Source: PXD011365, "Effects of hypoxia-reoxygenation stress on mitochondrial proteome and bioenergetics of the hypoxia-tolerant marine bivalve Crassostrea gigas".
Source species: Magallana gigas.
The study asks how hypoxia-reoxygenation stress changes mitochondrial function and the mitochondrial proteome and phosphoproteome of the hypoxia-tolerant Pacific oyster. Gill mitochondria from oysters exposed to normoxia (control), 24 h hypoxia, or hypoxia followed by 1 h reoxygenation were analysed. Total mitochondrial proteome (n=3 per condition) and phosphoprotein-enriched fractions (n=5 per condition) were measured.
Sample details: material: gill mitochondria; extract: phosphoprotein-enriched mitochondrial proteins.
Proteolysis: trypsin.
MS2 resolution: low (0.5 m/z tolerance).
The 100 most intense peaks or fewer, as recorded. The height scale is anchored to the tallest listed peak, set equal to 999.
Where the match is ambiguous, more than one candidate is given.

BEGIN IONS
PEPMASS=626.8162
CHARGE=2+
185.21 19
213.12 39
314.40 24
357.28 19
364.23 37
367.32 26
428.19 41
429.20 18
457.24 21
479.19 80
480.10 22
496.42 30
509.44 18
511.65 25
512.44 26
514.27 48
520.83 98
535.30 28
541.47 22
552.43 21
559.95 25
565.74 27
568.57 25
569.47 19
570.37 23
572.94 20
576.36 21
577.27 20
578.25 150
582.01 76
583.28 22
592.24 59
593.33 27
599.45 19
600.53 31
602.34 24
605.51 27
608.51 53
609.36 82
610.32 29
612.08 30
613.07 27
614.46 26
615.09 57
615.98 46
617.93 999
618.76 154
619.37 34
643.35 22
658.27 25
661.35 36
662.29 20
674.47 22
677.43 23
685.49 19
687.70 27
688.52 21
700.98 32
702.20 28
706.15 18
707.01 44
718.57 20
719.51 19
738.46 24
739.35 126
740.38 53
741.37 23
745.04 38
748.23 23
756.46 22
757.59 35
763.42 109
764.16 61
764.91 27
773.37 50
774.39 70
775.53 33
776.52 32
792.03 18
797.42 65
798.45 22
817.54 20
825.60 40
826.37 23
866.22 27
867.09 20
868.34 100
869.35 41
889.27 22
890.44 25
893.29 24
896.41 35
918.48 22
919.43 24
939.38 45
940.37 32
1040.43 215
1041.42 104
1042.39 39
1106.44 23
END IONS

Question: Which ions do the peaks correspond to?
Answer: y3 +GC[Carbamidomethyl]K 364.23; y4 +D 479.19; y5 +I 592.24; y6 +F 739.35; y7 +E 868.34; y8 +A 939.38; y9 +T 1040.43; y9²⁺ 520.83; b2 +VL 213.12; b5 +TAE 514.27; b6 +F 661.35; b7 +I 774.39; b10 +DGC[Carbamidomethyl] 1106.44; b6-H2O 643.35; b7-H2O 756.46; prec-H2O²⁺ 617.93; y4 iso1 480.10; y5 iso1 593.33; b6 iso1 662.29; y6 iso1 740.38; b7 iso1 775.53; y7 iso1 869.35; y8 iso1 940.37; y9 iso1 1041.42

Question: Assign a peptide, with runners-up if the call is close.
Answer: VLTAEFIDGC[Carbamidomethyl]K [secure, 99%]

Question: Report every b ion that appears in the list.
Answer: b2, b5, b6, b7 and b10.

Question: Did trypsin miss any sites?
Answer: It has none.